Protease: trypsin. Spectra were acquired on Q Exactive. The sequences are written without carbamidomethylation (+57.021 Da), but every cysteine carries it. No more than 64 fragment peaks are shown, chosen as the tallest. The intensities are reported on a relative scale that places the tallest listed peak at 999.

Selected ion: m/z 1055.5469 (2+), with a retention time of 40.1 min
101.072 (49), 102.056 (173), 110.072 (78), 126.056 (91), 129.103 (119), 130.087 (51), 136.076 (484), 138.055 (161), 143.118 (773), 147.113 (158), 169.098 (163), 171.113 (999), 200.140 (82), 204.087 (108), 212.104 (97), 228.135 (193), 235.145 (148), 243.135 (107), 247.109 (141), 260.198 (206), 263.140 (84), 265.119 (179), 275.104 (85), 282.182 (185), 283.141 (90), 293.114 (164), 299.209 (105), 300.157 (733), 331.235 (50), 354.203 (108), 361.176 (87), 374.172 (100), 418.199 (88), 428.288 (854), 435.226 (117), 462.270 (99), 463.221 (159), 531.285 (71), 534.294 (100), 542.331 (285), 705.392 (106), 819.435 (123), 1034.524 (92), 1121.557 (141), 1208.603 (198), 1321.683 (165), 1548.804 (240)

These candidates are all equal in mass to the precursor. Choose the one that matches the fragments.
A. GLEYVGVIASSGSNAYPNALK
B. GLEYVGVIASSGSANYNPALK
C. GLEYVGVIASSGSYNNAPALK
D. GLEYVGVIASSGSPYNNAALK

The peptide is GLEYVGVIASSGSANYNPALK (B). The counts of b and y ions that match are 12 for A, 14 for B, 11 for C and 10 for D.

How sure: strong, 95%
What each peak is: y1+ 147.113; y2+ 260.198; y3+ 331.235; y4+ 428.288; y5+ 542.331; y6+ 705.392; y7+ 819.435; y10+ 1034.524; y11+ 1121.557; y12+ 1208.603; y16+ 1548.804; b2+ 171.113; b3+ 300.157; b4+ 463.221; y1-H2O+ 129.103; y1-NH3+ 130.087; a2+ 143.118; a4+ 435.226; internal PA 169.098; internal NP 212.104; internal YV-CO 235.145; internal LE 243.135; internal YV 263.140; internal EY-CO 265.119; internal EY-H2O 275.104; internal PAL 282.182; internal NPA 283.141; internal EY 293.114; E immonium 102.056; Y immonium 136.076